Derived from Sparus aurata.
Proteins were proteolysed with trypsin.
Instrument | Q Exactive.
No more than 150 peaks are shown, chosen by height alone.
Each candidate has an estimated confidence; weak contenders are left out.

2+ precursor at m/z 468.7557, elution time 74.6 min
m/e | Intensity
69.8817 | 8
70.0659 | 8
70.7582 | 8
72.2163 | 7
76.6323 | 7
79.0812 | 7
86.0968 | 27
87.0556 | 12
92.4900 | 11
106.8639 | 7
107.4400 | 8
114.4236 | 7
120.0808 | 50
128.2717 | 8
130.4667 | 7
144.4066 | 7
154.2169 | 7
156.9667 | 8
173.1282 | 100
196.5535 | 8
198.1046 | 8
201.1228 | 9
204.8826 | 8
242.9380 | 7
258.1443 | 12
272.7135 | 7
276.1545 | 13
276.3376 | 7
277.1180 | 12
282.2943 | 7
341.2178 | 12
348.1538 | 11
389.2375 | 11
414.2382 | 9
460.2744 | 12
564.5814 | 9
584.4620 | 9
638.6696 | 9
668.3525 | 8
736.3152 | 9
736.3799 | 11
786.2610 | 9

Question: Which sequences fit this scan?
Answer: SLFEAIEK
Confidence: confident
Next best: none

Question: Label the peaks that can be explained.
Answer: 173.1282: a_2 | 120.0808: imm(F) | 86.0968: imm(L/I) | 276.1545: y_2 | 258.1443: y_2-H2O | 277.1180: int FE | 460.2744: y_4 | 389.2375: y_3 | 736.3799: y_6 | 348.1538: int FEA | 201.1228: b_2

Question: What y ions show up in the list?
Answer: y2, y3, y4 and y6.

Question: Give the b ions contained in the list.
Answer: b2.

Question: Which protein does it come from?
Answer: 4-hydroxyphenylpyruvate dioxygenase (hpda, A0A671TRB6), residues 367 to 374.